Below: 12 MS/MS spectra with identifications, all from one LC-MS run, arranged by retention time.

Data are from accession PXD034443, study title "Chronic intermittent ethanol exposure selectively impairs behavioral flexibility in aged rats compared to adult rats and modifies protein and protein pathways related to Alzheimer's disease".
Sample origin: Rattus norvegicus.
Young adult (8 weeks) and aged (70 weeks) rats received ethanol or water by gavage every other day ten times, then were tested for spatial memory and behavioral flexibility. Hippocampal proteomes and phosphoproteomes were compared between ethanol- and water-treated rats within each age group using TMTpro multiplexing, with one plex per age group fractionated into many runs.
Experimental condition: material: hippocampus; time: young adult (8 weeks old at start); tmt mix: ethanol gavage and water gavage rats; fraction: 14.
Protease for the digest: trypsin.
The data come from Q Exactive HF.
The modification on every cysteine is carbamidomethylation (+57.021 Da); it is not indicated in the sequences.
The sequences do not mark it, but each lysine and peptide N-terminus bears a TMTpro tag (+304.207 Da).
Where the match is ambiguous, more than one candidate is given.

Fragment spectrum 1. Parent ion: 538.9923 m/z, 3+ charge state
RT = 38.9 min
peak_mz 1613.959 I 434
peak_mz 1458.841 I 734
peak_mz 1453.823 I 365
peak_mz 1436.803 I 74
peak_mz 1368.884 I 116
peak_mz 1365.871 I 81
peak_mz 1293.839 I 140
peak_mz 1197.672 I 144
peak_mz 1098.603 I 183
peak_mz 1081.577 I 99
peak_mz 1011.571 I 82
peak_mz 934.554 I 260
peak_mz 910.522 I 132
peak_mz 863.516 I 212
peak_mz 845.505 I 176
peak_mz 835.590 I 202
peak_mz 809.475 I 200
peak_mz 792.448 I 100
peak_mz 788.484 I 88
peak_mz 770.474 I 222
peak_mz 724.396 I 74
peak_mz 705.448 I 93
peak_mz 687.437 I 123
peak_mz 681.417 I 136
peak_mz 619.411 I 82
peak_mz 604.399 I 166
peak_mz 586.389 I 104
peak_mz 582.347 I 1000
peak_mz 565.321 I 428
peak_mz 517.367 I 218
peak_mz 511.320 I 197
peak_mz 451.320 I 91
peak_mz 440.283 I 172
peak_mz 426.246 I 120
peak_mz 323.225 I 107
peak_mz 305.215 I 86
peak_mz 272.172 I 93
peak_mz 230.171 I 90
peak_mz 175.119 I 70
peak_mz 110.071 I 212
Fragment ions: 175.119 (y1 +R), 272.172 (y2 +P), 582.347 (y5 +PGR), 681.417 (y6 +V), 809.475 (y8 +GA), 910.522 (y9 +T), 1011.571 (y10 +T), 1098.603 (y11 +S), 1197.672 (y12 +V), 517.367 (b2 +LV), 604.399 (b3 +S), 705.448 (b4 +T), 863.516 (b6 +TG), 934.554 (b7 +A), 565.321 (y5-17), 792.448 (y8-17), 1081.577 (y11-17), 586.389 (b3-18), 687.437 (b4-18), 788.484 (b5-18), 845.505 (b6-18), 305.215 (intact tag)
Top candidate: LVSTTGAVPGRPR (secure)
Elemental formula: C64[13C]7H124N20[15N]2O20
Calculated mass: 1613.9538 Da
Organism: Rattus norvegicus
Order taken from the database: P9-R11

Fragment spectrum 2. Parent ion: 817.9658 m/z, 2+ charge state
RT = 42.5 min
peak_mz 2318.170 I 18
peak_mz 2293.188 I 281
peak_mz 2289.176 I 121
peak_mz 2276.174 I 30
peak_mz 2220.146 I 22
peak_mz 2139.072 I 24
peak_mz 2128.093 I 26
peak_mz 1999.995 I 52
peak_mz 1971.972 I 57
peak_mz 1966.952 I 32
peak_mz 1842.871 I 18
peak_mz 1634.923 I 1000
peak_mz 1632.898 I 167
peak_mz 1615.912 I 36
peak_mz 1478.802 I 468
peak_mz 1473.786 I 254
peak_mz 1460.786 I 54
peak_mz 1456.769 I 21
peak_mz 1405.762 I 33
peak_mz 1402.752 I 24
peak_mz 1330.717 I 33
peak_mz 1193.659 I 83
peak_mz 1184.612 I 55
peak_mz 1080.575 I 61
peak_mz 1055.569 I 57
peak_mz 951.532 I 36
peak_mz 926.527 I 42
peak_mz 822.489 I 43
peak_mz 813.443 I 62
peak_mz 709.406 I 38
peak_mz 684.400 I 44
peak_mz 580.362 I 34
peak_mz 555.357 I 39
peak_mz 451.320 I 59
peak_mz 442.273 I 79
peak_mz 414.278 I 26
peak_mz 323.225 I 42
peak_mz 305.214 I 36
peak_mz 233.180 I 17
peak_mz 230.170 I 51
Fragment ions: 451.320 (y1 +K), 580.362 (y2 +E), 709.406 (y3 +E), 822.489 (y4 +L), 951.532 (y5 +E), 1080.575 (y6 +E), 1193.659 (y7 +L), 442.273 (b1 +H), 555.357 (b2 +L), 684.400 (b3 +E), 813.443 (b4 +E), 926.527 (b5 +L), 1055.569 (b6 +E), 1184.612 (b7 +E), 414.278 (a1), 1634.923 (parent), 305.214 (intact tag)
Top candidate: HLEELEEK (secure)
Elemental formula: C60[13C]14H121N13[15N]4O23
Calculated mass: 1633.9172 Da
Organism: Rattus norvegicus
Order taken from the database: none

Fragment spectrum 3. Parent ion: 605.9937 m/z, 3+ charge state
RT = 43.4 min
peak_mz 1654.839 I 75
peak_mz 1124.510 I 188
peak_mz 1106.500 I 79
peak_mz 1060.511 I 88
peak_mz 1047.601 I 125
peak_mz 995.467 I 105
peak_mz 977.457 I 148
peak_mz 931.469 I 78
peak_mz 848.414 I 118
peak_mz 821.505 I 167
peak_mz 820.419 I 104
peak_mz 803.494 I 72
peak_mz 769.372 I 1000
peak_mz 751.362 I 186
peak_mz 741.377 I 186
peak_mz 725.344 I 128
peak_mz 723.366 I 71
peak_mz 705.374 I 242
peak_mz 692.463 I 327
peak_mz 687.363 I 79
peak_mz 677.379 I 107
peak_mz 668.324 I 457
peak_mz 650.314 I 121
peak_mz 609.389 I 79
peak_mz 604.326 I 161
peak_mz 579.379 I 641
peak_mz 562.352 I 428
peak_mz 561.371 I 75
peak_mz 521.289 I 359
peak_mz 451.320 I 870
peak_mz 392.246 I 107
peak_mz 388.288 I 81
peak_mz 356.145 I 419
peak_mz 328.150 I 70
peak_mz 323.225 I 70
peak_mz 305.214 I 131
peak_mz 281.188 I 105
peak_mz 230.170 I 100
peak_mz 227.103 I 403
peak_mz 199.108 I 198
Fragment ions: 451.320 (y1 +K), 579.379 (y2 +Q), 692.463 (y3 +L), 821.505 (y4 +E), 1047.601 (y6 +PE), 392.246 (b1 +S), 521.289 (b2 +E), 668.324 (b3 +M[+15.9949]), 769.372 (b4 +T), 995.467 (b6 +PE), 1124.510 (b7 +E), 561.371 (y2-18), 562.352 (y2-17), 803.494 (y4-18), 604.326 (b3-64), 650.314 (b3-18), 705.374 (b4-64), 751.362 (b4-18), 848.414 (b5-18), 931.469 (b6-64), 977.457 (b6-18), 1060.511 (b7-64), 1106.500 (b7-18), 741.377 (a4), 199.108 (int. TP), 227.103 (int. PE), 328.150 (int. TPE), 356.145 (int. PEE), 305.214 (intact tag)
Top candidate: SEM[+15.9949]TPEELQK (secure)
Elemental formula: C65[13C]14H132N14[15N]4O27S
Calculated mass: 1814.9581 Da
Organism: Rattus norvegicus
Order taken from the database: P5-E6

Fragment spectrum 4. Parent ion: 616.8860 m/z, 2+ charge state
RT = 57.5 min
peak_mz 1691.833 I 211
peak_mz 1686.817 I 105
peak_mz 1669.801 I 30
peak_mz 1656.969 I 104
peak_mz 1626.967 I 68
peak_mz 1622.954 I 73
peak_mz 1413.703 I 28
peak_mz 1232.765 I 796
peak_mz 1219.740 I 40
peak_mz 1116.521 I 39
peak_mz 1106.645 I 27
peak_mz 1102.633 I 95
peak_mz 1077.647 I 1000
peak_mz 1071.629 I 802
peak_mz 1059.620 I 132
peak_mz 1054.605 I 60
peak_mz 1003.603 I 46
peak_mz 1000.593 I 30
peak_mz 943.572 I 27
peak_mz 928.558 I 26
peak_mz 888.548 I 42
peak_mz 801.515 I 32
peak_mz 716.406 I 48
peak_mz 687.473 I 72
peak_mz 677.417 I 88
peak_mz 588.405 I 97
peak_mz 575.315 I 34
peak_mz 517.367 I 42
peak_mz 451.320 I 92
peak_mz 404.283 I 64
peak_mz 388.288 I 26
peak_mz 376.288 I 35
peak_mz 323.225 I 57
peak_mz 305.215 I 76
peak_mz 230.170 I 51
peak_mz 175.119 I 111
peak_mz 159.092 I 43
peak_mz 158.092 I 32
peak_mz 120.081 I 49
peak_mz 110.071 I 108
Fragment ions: 175.119 (y1 +R), 716.406 (y7), 404.283 (b1 +V), 517.367 (b2 +L), 588.405 (b3 +A), 687.473 (b4 +V), 801.515 (b5 +N), 888.548 (b6 +S), 158.092 (y1-17), 376.288 (a1), 1232.765 (parent), 305.215 (intact tag)
Top candidate: VLAVNSIGR (probable)
Elemental formula: C48[13C]7H98N14[15N]2O15
Calculated mass: 1231.7573 Da
Order taken from the database: I7-G8

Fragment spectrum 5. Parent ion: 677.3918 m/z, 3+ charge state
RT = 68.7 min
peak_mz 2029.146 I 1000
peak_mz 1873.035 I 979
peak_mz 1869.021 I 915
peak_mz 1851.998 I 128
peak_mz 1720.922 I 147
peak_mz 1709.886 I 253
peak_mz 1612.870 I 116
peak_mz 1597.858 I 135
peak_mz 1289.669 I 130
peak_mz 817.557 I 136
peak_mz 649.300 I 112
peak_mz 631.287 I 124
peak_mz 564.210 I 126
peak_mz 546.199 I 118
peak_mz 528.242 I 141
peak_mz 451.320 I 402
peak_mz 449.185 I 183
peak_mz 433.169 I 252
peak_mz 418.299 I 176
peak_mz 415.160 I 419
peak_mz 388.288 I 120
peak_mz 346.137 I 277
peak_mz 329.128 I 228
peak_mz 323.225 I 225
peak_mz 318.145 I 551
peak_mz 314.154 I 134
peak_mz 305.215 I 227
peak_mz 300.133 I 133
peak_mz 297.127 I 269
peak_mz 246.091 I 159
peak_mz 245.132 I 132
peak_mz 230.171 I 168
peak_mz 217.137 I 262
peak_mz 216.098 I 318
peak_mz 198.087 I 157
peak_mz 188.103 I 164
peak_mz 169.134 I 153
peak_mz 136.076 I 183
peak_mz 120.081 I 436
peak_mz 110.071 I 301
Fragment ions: 451.320 (y1 +K), 817.557 (y4 +PLR), 1612.870 (y10), 418.299 (b1 +I), 136.076 (imm(Y)), 305.215 (intact tag)
Top candidate: ITEYLCEPLRK (probable)
Elemental formula: C79[13C]14H154N18[15N]4O25S
Calculated mass: 2029.1527 Da
Order taken from the database: T2-E7, P8-R10

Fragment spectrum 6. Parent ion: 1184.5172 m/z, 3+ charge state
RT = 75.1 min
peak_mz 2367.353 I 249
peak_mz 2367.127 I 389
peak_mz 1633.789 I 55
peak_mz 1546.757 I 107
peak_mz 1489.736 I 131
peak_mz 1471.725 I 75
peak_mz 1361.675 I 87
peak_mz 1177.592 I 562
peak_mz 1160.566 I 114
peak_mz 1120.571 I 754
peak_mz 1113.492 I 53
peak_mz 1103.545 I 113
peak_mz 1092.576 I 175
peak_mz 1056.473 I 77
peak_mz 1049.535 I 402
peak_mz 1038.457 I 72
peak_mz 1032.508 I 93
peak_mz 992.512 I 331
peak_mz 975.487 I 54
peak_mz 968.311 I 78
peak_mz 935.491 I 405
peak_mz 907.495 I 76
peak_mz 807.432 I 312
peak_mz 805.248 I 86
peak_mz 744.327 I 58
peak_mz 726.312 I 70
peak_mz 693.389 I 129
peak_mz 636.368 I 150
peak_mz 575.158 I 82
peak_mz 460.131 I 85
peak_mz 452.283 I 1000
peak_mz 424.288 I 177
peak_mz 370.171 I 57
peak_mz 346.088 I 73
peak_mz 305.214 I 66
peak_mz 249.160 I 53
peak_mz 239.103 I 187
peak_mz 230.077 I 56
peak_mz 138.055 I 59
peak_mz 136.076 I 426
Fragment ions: 239.103 (y2 +YG), 452.283 (b1 +F), 636.368 (b3 +PS), 693.389 (b4 +G), 807.432 (b5 +N), 935.491 (b6 +Q), 992.512 (b7 +G), 1049.535 (b8 +G), 1120.571 (b9 +A), 1177.592 (b10 +G), 1361.675 (b12 +PS), 1489.736 (b13 +Q), 1546.757 (b14 +G), 1633.789 (b15 +S), 975.487 (b7-17), 1032.508 (b8-17), 1103.545 (b9-17), 1160.566 (b10-17), 1471.725 (b13-18), 424.288 (a1), 907.495 (a6), 1092.576 (a9), 230.077 (int. DN), 346.088 (int. DDD), 370.171 (int. GPSQ), 460.131 (int. DNDD), 136.076 (imm(Y)), 305.214 (intact tag)
Top candidate: FPSGNQGGAGPSQGSGGGTGGNVYTEDNDDDLYG (probable)
Elemental formula: C141[13C]7H216N40[15N]2O60
Calculated mass: 3550.5317 Da
Organism: Rattus norvegicus
Order taken from the database: P2-S3, P11-S12, G16-L32, Y33-G34

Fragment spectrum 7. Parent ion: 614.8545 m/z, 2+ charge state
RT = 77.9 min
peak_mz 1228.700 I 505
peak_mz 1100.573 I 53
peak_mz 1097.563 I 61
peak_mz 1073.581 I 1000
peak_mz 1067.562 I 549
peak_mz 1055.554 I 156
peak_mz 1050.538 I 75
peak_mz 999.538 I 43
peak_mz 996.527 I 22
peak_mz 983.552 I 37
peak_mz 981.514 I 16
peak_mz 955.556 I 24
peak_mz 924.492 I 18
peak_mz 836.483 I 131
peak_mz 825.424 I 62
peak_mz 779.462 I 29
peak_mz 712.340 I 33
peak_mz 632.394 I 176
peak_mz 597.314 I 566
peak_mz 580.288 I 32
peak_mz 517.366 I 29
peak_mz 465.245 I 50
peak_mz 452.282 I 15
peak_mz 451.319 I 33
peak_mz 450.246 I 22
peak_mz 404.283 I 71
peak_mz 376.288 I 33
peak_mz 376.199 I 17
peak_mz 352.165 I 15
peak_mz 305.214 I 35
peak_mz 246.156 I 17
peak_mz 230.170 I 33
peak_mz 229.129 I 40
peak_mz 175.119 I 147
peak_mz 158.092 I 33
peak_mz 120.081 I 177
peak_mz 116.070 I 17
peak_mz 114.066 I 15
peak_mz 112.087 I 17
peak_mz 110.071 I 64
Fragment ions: 175.119 (y1 +R), 246.156 (y2 +A), 450.246 (y4 +GF), 597.314 (y5 +F), 712.340 (y6 +D), 825.424 (y7 +I), 404.283 (b1 +V), 517.366 (b2 +I), 632.394 (b3 +D), 779.462 (b4 +F), 836.483 (b5 +G), 983.552 (b6 +F), 158.092 (y1-17), 229.129 (y2-17), 376.199 (y3-17), 580.288 (y5-17), 376.288 (a1), 955.556 (a6), 1228.700 (parent), 352.165 (int. FGF), 112.087 (imm(R-17)), 120.081 (imm(F)), 305.214 (intact tag)
Top candidate: VIDFGFAR (secure)
Elemental formula: C52[13C]7H90N12[15N]2O14
Calculated mass: 1227.6936 Da
Organism: Rattus norvegicus
Order taken from the database: none

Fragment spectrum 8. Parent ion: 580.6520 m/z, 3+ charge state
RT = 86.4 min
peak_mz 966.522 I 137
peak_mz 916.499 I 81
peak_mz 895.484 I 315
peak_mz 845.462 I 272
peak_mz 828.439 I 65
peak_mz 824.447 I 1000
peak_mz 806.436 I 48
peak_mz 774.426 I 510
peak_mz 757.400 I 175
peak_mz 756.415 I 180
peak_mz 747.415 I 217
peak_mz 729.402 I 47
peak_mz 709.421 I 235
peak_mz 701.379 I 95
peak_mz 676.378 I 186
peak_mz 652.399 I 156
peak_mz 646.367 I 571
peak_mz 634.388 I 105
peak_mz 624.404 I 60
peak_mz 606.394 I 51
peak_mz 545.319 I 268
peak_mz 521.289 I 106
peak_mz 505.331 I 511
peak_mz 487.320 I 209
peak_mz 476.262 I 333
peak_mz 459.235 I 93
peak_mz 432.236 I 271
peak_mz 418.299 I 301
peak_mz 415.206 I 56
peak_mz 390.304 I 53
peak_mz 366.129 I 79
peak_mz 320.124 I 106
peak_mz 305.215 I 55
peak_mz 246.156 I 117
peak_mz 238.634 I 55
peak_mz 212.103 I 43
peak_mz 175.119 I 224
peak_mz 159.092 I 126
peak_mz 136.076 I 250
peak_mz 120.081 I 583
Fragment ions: 175.119 (y1 +R), 246.156 (y2 +A), 432.236 (y3 +W), 545.319 (y4 +L), 646.367 (y5 +T), 774.426 (y6 +Q), 845.462 (y7 +A), 916.499 (y8 +A), 418.299 (b1 +L), 505.331 (b2 +S), 652.399 (b3 +F), 709.421 (b4 +G), 824.447 (b5 +D), 895.484 (b6 +A), 966.522 (b7 +A), 415.206 (y3-17), 756.415 (y6-18), 757.400 (y6-17), 828.439 (y7-17), 487.320 (b2-18), 634.388 (b3-18), 806.436 (b5-18), 390.304 (a1), 624.404 (a3), 320.124 (int. FGD), 120.081 (imm(F)), 159.092 (imm(W)), 305.215 (intact tag)
Top candidate: LSFGDAAQTLWAR (secure)
Elemental formula: C73[13C]7H123N19[15N]2O22
Calculated mass: 1738.9327 Da
Organism: Rattus norvegicus
Order taken from the database: none

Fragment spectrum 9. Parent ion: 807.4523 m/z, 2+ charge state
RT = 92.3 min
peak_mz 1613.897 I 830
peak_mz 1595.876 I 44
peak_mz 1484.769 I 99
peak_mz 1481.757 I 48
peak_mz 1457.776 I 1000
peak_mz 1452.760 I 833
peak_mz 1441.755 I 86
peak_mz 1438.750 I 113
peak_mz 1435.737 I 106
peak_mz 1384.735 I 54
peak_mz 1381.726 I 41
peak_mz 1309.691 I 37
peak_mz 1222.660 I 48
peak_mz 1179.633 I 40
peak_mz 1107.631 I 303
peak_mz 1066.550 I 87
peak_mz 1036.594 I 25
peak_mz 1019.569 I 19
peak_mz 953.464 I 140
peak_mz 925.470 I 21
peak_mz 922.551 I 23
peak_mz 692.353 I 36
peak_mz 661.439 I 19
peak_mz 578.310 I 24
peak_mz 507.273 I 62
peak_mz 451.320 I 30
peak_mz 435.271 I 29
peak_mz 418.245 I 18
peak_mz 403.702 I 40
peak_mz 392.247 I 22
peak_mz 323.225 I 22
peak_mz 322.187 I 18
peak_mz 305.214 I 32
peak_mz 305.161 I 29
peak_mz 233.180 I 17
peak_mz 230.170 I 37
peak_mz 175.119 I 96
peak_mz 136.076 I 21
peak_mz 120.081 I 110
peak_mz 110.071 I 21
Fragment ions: 175.119 (y1 +R), 322.187 (y2 +F), 435.271 (y3 +L), 661.439 (y5 +LI), 922.551 (y7 +NF), 1036.594 (y8 +N), 1107.631 (y9 +A), 1222.660 (y10 +D), 392.247 (b1 +S), 507.273 (b2 +D), 578.310 (b3 +A), 692.353 (b4 +N), 953.464 (b6 +NF), 1066.550 (b7 +L), 1179.633 (b8 +I), 305.161 (y2-17), 418.245 (y3-17), 1019.569 (y8-17), 925.470 (a6), 1613.897 (parent), 120.081 (imm(F)), 305.214 (intact tag)
Top candidate: SDANNFLILFR (secure)
Elemental formula: C68[13C]7H117N17[15N]2O20
Calculated mass: 1612.8898 Da
Organism: Rattus norvegicus
Order taken from the database: N5-F6

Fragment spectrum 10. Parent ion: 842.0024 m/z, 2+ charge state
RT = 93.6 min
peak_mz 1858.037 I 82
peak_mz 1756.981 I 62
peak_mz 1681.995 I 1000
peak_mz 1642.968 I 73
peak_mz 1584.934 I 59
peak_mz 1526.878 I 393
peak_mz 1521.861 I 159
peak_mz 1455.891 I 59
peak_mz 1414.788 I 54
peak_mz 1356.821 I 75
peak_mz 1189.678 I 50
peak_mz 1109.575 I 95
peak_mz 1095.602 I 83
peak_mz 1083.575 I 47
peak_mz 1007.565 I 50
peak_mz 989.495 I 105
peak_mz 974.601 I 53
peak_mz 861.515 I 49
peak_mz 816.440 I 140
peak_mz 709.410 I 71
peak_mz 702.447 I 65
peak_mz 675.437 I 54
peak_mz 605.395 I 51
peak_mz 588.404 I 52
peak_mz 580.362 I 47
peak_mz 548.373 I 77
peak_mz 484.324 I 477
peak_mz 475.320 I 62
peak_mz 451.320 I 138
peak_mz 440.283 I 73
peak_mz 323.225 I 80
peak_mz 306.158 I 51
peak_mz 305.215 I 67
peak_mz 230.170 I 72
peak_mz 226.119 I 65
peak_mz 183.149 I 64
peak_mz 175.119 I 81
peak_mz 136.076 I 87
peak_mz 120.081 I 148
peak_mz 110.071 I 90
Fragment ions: 451.320 (y1 +K), 580.362 (y2 +E), 709.410 (y3 +E), 1095.602 (y6 +SWI), 475.320 (b2 +GL), 588.404 (b3 +L), 675.437 (b4 +S), 861.515 (b5 +W), 974.601 (b6 +I), 305.215 (intact tag)
Top candidate: GLLSWIEEK (probable)
Elemental formula: C66[13C]14H129N13[15N]4O21
Calculated mass: 1681.9900 Da
Organism: Rattus norvegicus
Order taken from the database: G1-L2

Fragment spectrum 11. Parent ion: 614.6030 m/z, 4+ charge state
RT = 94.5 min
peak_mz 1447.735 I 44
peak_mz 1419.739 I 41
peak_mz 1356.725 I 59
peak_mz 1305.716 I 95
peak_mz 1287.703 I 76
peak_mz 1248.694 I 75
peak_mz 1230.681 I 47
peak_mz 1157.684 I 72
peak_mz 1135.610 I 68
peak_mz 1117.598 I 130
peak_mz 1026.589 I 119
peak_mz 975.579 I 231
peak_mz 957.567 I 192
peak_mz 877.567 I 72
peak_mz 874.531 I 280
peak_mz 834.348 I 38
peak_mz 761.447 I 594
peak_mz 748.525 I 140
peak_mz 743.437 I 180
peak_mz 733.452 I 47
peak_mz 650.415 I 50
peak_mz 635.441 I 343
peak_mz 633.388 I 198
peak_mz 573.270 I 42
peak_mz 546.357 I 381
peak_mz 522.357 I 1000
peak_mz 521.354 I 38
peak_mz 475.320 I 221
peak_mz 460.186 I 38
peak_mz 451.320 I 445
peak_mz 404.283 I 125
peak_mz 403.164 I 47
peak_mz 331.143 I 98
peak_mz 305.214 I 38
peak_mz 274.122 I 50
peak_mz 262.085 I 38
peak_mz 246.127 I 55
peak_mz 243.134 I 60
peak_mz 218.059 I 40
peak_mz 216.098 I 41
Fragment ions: 451.320 (y1 +K), 522.357 (y2 +A), 635.441 (y3 +I), 748.525 (y4 +L), 877.567 (y5 +E), 404.283 (b1 +V), 475.320 (b2 +A), 546.357 (b3 +A), 633.388 (b4 +S), 761.447 (b5 +Q), 874.531 (b6 +L), 975.579 (b7 +T), 1135.610 (b8 +C), 1248.694 (b9 +L), 1305.716 (b10 +G), 743.437 (b5-18), 957.567 (b7-18), 1117.598 (b8-18), 1230.681 (b9-18), 1287.703 (b10-18), 1447.735 (b11-18), 733.452 (a5), 216.098 (int. SQ), 218.059 (int. GC), 243.134 (int. LE), 246.127 (int. CL-28), 262.085 (int. TC), 274.122 (int. CL), 331.143 (int. CLG), 403.164 (int. CLE), 460.186 (int. GCLE), 305.214 (intact tag)
Top candidate: VAASQLTCLGCLELIAK (secure)
Elemental formula: C95[13C]14H189N23[15N]4O31S2
Calculated mass: 2454.3835 Da
Organism: Rattus norvegicus
Order taken from the database: C11-L12

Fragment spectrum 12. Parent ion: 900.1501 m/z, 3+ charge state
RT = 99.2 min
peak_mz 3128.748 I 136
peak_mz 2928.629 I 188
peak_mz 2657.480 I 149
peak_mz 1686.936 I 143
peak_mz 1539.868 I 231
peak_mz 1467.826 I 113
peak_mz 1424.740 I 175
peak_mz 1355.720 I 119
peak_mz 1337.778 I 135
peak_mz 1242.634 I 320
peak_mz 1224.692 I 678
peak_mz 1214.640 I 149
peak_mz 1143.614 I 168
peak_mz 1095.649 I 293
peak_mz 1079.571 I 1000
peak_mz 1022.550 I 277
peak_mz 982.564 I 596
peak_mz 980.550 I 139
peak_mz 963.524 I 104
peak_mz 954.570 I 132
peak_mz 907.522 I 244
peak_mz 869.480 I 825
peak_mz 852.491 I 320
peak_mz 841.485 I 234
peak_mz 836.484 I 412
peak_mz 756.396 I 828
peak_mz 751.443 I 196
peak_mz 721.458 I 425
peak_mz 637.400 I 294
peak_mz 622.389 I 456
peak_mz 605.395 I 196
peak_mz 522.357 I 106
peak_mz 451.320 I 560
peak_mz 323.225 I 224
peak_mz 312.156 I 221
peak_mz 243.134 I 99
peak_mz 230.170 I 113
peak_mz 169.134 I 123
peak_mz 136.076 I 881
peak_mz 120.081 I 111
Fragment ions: 451.320 (y1 +K), 637.400 (y2 +W), 751.443 (y3 +N), 852.491 (y4 +T), 980.550 (y5 +Q), 1143.614 (y6 +Y), 622.389 (b3 +FGI), 721.458 (b4 +V), 836.484 (b5 +D), 907.522 (b6 +A), 1022.550 (b7 +D), 1079.571 (b8 +G), 1242.634 (b9 +Y), 1355.720 (b10 +L), 963.524 (y5-17), 1424.740 (b11-18), 1214.640 (a9), 120.081 (imm(F)), 136.076 (imm(Y))
Top candidate: FGIVDADGYLSLYQTNWK (secure)
Elemental formula: C114[13C]14H190N24[15N]4O35
Calculated mass: 2697.4299 Da
Organism: Rattus norvegicus
Order taken from the database: F1-I3, S11-L12